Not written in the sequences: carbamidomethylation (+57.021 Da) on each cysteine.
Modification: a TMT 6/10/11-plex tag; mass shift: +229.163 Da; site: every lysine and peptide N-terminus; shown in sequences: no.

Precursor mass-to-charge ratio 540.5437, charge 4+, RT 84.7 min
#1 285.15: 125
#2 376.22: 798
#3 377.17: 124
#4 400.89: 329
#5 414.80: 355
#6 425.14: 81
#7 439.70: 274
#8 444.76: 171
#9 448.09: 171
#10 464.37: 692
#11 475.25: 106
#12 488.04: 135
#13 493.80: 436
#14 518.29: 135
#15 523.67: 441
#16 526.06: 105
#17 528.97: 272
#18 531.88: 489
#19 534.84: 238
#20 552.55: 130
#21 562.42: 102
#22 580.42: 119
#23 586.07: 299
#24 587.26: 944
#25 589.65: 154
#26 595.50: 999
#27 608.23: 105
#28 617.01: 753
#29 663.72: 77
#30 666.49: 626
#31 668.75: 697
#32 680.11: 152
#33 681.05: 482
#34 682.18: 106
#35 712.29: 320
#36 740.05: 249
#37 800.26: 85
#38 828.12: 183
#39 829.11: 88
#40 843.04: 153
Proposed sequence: NSSYFVEW(kyn)IPNNVK
Posterior probability: 0.85
Molecular formula: C94[13C]8H153N21[15N]2O28
Calculated mass: 2158.1464 Da
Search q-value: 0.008
Precursor neutral mass: 2158.146 Da
Stretches of unproven order: N1-S3, W8-I9, P10-N12
Assigned peaks: {"376.22": "y(1)", "475.25": "y(2)", "800.26": "y(5)", "400.89": "y(5)²⁺", "552.55": "y(7)²⁺", "617.01": "y(8)²⁺", "666.49": "y(9)²⁺", "740.05": "y(10)²⁺", "518.29": "b(3)", "681.05": "b(4)", "828.12": "b(5)", "528.97": "b(7)²⁺", "680.11": "b(9)²⁺", "843.04": "b(12)²⁺", "377.17": "y(1) iso1", "682.18": "b(4) iso1", "829.11": "b(5) iso1"}

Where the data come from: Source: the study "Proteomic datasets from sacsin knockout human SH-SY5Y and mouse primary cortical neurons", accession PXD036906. The sample was obtained from Mus musculus. Digested with trypsin. The fragments were produced by CID. Expect fragment mass errors of up to 0.5 m/z.